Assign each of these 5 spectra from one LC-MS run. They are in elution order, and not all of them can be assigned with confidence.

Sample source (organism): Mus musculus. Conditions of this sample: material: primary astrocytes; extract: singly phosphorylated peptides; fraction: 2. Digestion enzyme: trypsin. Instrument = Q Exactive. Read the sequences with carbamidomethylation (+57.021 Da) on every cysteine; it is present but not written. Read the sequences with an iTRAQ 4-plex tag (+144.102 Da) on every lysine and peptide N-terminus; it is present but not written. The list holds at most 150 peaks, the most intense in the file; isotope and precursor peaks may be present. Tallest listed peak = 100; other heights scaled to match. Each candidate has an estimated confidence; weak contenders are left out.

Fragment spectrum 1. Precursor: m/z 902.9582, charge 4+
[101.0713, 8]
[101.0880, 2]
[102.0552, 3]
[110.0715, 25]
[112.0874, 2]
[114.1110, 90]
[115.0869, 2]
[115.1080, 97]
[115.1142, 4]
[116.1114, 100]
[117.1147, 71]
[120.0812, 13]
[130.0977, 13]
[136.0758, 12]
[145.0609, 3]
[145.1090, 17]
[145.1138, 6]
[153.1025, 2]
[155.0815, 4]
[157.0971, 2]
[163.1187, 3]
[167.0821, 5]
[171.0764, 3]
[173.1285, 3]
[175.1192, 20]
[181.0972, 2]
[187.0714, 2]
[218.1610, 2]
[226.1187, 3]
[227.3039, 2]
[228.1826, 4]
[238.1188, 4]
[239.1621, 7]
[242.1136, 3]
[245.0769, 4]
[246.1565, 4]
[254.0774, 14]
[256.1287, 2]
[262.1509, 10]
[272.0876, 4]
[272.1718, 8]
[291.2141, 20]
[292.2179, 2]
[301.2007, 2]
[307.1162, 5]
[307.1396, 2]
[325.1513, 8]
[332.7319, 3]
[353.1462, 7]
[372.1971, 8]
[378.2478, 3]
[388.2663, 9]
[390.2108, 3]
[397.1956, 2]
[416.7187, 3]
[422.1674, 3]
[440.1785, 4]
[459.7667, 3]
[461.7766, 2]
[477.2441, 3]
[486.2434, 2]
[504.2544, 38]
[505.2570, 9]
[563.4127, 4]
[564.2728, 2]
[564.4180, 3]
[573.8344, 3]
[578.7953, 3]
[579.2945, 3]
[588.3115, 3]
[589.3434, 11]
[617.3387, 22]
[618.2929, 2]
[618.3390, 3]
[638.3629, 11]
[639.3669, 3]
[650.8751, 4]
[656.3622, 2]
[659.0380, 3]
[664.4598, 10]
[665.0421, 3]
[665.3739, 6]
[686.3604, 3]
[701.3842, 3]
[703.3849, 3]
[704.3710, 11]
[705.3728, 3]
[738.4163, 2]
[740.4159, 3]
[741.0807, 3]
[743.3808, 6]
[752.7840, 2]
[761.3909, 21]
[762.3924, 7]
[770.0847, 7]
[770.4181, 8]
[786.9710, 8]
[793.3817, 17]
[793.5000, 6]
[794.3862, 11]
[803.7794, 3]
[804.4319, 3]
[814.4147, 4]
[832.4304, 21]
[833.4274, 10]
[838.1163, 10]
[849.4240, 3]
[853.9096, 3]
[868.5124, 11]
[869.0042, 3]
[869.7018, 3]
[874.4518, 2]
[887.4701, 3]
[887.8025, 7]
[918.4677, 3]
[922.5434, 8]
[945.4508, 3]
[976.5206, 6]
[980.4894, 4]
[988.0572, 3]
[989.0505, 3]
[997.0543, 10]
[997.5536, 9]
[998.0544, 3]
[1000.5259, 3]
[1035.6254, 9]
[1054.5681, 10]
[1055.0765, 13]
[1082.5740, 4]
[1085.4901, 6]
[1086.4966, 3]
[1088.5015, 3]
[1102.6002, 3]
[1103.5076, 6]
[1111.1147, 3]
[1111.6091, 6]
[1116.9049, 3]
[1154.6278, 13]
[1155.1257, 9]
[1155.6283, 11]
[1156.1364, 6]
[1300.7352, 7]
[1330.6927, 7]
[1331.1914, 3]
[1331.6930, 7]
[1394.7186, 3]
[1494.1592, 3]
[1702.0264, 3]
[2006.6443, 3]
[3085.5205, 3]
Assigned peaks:
ion	m/z
y1	291.2141
y2	563.4127
y3	664.4598
y3^2+	332.7319
y4	793.5000
y5	922.5434
y5^2+	461.7766
y6	1035.6254
y8	1300.7352
y8^2+	650.8751
y9^2+	786.9710
y10^2+	868.5124
y12^2+	997.0543
y12^3+	665.0421
y13^2+	1054.5681
y13^3+	703.3849
y14^2+	1111.1147
y14^3+	741.0807
y15^2+	1154.6278
y15^3+	770.0847
b1	246.1565
b3	390.2108
b4	504.2544
b5	617.3387
b6	704.3710
b7	761.3909
b8	832.4304
y7-NH3^2+	573.8344
y12-H2O^2+	988.0572
y14-NH3^2+	1102.6002
b3-H2O	372.1971
b4-H2O	486.2434
b6-H2O	686.3604
b7-H2O	743.3808
b8-H2O	814.4147
b11-H3PO4	1103.5076
a1	218.1610
a5	589.3434
a8	804.4319
internal GS	145.0609
internal DE	245.0769
internal QYKH	701.3842
imm. Q	101.0713
imm. E	102.0552
imm. H	110.0715
imm. Y	136.0758
tag ion	145.1090
reporter	114.1110
reporter	115.1080
reporter	115.1142
reporter	116.1114
reporter	117.1147
y1 iso1	292.2179
b4 iso1	505.2570
y2 iso1	564.4180
b5 iso1	618.3390
y12^3+ iso1	665.3739
b6 iso1	705.3728
b7 iso1	762.3924
y15^3+ iso1	770.4181
b8 iso1	833.4274
y12^2+ iso1	997.5536
y12^2+ iso2	998.0544
y13^2+ iso1	1055.0765
y14^2+ iso1	1111.6091
y15^2+ iso1	1155.1257
y15^2+ iso2	1155.6283
y15^2+ iso3	1156.1364
Possible sequences:
1. TGSNISGASS(ph)DVSLDEQYKHQLEETKK at M+1 - 80%
2. TGSNISGAS(ph)SDVSLDEQYKHQLEETKK at M+1 - 15%
These differ only in where the modification sits.

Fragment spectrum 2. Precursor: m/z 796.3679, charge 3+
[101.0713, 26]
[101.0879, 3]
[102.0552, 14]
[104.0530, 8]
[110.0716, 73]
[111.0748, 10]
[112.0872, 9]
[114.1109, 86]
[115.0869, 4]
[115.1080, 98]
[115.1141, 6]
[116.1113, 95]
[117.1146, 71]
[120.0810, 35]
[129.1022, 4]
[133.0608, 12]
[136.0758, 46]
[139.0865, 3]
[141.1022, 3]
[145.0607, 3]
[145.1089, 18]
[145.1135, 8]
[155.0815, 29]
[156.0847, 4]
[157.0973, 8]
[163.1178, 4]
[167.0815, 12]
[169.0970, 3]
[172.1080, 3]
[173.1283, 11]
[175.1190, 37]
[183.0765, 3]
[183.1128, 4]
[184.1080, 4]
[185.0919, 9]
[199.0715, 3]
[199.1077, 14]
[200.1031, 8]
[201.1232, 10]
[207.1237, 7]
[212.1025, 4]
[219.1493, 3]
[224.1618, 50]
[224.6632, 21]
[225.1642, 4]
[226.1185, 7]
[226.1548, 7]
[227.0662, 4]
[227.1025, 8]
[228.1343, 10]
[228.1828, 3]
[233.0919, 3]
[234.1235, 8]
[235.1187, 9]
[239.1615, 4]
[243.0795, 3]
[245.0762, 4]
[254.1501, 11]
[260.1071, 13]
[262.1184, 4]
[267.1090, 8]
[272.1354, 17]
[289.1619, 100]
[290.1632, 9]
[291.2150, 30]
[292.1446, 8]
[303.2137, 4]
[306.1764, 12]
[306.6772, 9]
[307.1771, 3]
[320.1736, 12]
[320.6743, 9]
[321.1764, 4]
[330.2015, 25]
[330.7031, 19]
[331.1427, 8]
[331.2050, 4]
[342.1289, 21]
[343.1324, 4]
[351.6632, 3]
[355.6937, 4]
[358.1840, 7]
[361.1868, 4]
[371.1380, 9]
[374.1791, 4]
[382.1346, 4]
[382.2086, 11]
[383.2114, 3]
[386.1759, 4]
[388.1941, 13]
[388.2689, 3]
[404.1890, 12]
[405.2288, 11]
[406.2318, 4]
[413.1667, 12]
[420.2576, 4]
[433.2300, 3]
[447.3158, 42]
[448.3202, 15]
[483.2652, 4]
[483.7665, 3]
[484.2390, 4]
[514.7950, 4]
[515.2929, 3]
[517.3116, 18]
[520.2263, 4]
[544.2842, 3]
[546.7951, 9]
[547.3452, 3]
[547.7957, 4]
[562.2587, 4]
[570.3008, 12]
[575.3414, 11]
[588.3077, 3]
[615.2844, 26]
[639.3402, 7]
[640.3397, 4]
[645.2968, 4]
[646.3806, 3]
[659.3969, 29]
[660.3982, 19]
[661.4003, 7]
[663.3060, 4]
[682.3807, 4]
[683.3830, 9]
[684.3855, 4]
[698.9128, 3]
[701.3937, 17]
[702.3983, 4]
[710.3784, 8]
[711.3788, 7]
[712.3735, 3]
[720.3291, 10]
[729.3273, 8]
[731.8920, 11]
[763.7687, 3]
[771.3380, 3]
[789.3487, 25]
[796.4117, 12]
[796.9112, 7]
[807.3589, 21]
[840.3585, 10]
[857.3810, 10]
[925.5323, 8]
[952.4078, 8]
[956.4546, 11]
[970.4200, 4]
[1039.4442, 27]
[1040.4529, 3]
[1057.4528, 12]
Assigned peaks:
ion	m/z
y1	175.1190
y2	289.1619
y3	404.1890
y5	615.2844
y6	729.3273
y7	857.3810
y8	956.4546
b2	388.1941
b4	562.2587
b5	663.3060
b6	720.3291
b7	807.3589
b8	970.4200
b9	1057.4528
y2-NH3	272.1354
y3-H2O	386.1759
y7-NH3	840.3585
b5-H2O	645.2968
b7-H2O	789.3487
b8-H2O	952.4078
b9-H2O	1039.4442
internal NFV	361.1868
imm. Q	101.0713
imm. R-NH3	112.0872
imm. F	120.0810
imm. Y	136.0758
tag ion	145.1089
reporter	114.1109
reporter	115.1080
reporter	115.1141
reporter	116.1113
reporter	117.1146
y2 iso1	290.1632
b9-H2O iso1	1040.4529
Possible sequences:
1. QDSSTGSYSINFVQNPNN(deam)NR - 95%

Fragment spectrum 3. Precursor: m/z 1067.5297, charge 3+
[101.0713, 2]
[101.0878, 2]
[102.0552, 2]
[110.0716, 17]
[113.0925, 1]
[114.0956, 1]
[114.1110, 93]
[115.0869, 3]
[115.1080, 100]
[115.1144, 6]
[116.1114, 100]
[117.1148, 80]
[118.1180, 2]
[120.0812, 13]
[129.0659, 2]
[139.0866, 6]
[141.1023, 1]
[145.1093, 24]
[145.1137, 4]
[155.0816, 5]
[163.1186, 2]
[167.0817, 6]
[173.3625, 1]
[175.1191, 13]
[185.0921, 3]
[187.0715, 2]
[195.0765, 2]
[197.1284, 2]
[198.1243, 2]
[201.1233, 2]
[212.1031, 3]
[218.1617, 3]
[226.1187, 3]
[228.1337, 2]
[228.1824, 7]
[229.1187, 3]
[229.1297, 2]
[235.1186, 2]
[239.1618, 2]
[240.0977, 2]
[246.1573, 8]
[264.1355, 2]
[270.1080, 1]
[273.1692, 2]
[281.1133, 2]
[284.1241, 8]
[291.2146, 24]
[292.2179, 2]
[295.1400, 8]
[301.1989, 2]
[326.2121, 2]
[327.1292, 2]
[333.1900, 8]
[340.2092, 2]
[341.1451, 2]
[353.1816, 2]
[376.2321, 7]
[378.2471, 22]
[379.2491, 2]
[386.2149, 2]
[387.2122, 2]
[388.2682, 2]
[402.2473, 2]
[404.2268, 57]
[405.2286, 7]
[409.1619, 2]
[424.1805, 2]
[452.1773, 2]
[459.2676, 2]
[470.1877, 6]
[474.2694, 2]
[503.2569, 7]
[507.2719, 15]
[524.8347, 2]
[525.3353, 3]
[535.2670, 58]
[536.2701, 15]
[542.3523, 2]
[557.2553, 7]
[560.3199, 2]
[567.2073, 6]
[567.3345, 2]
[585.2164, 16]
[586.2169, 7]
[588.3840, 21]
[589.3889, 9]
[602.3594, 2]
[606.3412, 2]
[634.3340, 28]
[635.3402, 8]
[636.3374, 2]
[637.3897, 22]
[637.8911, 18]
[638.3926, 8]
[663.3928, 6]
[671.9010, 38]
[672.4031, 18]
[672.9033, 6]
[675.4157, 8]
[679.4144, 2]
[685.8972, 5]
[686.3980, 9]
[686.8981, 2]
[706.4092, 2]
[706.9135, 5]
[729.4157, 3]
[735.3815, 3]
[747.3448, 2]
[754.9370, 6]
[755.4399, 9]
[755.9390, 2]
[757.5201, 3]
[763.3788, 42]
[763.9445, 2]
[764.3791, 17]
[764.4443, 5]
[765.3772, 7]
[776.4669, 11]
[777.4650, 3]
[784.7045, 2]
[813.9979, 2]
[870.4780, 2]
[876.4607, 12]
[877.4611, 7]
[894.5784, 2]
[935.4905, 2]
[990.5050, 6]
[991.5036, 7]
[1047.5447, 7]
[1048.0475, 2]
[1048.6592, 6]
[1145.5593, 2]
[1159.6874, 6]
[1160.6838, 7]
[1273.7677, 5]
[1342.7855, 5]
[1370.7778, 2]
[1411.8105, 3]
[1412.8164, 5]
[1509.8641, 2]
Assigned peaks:
ion	m/z
y1	291.2146
y2	378.2471
y4	588.3840
y5	675.4157
y6	776.4669
y7	1048.6592
y7^2+	524.8347
y9	1273.7677
y9^2+	637.3897
b1	246.1573
b2	333.1900
b3	404.2268
b4	535.2670
b5	634.3340
b6	763.3788
b7	876.4607
b8	990.5050
y8-NH3	1159.6874
y10-H3PO4	1342.7855
y10-H3PO4^2+	671.9010
y12-H3PO4^2+	763.9445
b3-H2O	386.2149
a1	218.1617
a3	376.2321
a4	507.2719
a5	606.3412
a6	735.3815
internal PG	155.0816
internal PS-H2O	167.0817
internal PS	185.0921
internal GE	187.0715
internal PQ-CO	198.1243
internal LS	201.1233
internal NP	212.1031
internal PQ	226.1187
internal LN	228.1337
internal VE	229.1187
internal PGE	284.1241
internal PGEG	341.1451
internal PGEGE	470.1877
internal PGEGED	585.2164
internal PQKTS	686.3980
imm. Q	101.0713
imm. E	102.0552
tag ion	145.1093
reporter	114.1110
reporter	115.1080
reporter	115.1144
reporter	116.1114
reporter	117.1148
reporter iso1	118.1180
y1 iso1	292.2179
y2 iso1	379.2491
b3 iso1	405.2286
y7^2+ iso1	525.3353
b4 iso1	536.2701
internal PGEGED iso1	586.2169
y4 iso1	589.3889
b5 iso1	635.3402
y9^2+ iso1	637.8911
y9^2+ iso2	638.3926
y10-H3PO4^2+ iso1	672.4031
y10-H3PO4^2+ iso2	672.9033
b6 iso1	764.3791
y12-H3PO4^2+ iso1	764.4443
b6 iso2	765.3772
y6 iso1	777.4650
b7 iso1	877.4611
b8 iso1	991.5036
y8-NH3 iso1	1160.6838
Possible sequences:
1. TSAMVELNPGEGEDPSS(ph)PQKTSPLSK at M+2 - 98%

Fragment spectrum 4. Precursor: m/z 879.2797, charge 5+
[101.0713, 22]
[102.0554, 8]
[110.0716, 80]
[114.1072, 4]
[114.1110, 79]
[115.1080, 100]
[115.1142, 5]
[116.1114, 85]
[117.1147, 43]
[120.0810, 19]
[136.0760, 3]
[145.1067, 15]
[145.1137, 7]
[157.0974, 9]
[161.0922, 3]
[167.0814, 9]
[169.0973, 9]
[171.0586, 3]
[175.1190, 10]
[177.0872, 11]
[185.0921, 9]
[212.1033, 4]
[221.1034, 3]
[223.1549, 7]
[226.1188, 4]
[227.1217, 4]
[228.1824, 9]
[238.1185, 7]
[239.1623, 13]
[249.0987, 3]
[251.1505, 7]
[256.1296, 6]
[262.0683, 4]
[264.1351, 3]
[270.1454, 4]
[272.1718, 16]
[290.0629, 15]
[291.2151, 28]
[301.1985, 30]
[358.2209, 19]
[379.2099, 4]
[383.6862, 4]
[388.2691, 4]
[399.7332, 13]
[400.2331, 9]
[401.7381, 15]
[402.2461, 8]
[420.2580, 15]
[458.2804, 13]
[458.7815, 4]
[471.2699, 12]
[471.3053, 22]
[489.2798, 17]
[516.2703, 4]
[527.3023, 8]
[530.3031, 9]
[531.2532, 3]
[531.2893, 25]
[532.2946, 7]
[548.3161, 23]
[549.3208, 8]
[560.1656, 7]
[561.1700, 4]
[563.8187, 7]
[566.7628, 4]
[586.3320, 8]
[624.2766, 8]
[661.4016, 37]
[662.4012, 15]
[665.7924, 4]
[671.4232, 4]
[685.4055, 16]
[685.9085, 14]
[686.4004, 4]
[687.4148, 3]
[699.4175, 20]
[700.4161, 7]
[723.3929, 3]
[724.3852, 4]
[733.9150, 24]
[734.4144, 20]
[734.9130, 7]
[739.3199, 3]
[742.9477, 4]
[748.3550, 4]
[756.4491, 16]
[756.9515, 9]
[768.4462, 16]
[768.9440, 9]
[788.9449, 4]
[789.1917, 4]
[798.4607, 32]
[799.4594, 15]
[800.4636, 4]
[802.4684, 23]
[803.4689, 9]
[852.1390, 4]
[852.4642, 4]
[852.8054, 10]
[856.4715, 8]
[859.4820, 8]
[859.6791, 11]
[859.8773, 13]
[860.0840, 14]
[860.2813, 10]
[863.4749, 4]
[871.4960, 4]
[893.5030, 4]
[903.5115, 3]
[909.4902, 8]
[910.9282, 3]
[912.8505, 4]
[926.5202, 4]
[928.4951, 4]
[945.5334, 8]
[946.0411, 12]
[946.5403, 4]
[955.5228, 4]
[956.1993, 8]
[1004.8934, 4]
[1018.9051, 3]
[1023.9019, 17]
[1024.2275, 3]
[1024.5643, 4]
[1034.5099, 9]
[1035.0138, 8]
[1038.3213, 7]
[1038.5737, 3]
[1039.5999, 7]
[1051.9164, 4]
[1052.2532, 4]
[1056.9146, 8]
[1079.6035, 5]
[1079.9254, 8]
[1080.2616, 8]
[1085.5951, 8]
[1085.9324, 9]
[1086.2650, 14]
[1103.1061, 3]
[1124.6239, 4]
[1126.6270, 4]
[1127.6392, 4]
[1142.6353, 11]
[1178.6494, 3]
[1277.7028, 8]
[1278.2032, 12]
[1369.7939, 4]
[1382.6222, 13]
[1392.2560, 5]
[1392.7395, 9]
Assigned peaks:
ion	m/z
y1	291.2151
y2	420.2580
y3	548.3161
y4	661.4016
y5	798.4607
y5^2+	399.7332
y6	926.5202
y7	1039.5999
y8	1126.6270
y8^2+	563.8187
y21^2+	1277.7028
y21^3+	852.1390
y24^3+	1018.9051
y2-H2O	402.2461
y3-H2O	530.3031
y3-NH3	531.2893
y6-NH3	909.4902
b4-H2O^2+	358.2209
b5-H3PO4	802.4684
b5-H3PO4^2+	401.7381
b9-H3PO4	1142.6353
b11-H3PO4^2+	756.4491
precursor-H3PO4^5+	859.4820
internal PAT	270.1454
internal LQH	379.2099
imm. Q	101.0713
imm. E	102.0554
imm. H	110.0716
imm. F	120.0810
reporter	114.1072
reporter	114.1110
reporter	115.1080
reporter	115.1142
reporter	116.1114
reporter	117.1147
y5^2+ iso1	400.2331
y3-NH3 iso1	532.2946
y3 iso1	549.3208
y4 iso1	662.4012
b11-H3PO4^2+ iso1	756.9515
y5 iso1	799.4594
y5 iso2	800.4636
b5-H3PO4 iso1	803.4689
precursor-H3PO4^5+ iso1	859.6791
precursor-H3PO4^5+ iso2	859.8773
precursor-H3PO4^5+ iso3	860.0840
y8 iso1	1127.6392
y21^2+ iso1	1278.2032
Possible sequences:
1. STQKS(ph)PATAPKPMPPRPPLPNQQFGVSLQHLQEK at M+1 - 40%
2. S(ph)TQKSPATAPKPMPPRPPLPNQQFGVSLQHLQEK at M+1 - 30%
3. ST(ph)QKSPATAPKPMPPRPPLPNQQFGVSLQHLQEK at M+1 - 15%
These differ only in where the modification sits.

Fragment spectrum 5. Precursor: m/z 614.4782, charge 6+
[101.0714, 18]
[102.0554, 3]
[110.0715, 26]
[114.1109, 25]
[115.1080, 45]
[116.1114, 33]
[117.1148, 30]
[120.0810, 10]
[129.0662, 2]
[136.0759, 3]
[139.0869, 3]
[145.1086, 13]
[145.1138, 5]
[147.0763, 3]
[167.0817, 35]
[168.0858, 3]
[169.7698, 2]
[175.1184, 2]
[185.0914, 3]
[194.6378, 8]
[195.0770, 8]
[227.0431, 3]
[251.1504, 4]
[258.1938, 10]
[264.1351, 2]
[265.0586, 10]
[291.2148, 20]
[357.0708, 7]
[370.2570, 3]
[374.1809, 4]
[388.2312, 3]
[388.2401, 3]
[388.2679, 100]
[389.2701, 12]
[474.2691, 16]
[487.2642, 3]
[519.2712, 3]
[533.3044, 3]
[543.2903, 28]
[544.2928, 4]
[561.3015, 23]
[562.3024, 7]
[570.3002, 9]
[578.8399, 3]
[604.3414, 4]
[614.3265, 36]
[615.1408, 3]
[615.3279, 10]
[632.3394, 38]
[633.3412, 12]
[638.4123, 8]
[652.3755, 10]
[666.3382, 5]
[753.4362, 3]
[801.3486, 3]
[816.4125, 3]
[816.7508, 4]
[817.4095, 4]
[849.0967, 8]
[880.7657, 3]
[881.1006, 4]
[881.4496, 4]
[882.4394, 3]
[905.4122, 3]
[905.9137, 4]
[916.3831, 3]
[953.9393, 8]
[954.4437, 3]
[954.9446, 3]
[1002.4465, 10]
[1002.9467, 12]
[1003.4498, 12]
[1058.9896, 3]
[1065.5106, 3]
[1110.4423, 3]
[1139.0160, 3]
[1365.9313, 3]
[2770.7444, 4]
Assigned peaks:
ion	m/z
y1	291.2148
y2	388.2679
y2^2+	194.6378
y4	638.4123
y5	753.4362
y7^2+	578.8399
y8^2+	652.3755
y12^2+	881.4496
y18^3+	816.4125
b1	258.1938
b3	474.2691
b4	561.3015
b5	632.3394
y2-H2O	370.2570
b4-H2O	543.2903
a4	533.3044
a5	604.3414
internal LH	251.1504
internal PS(ph)	265.0586
internal KD	388.2312
internal MKD	519.2712
internal FMKD	666.3382
imm. Q	101.0714
imm. E	102.0554
imm. H	110.0715
imm. F	120.0810
imm. Y	136.0759
tag ion	145.1086
reporter	114.1109
reporter	115.1080
reporter	116.1114
reporter	117.1148
y2 iso1	389.2701
b4-H2O iso1	544.2928
b4 iso1	562.3024
b5 iso1	633.3412
y18^3+ iso1	816.7508
Possible sequences:
1. ISESALQPS(ph)PPPRGDYDDEVFMKDLHPK at M+1 - 80%
2. ISESALQPSPPPRGDY(ph)DDEVFMKDLHPK at M+1 - 10%
These differ only in where the modification sits.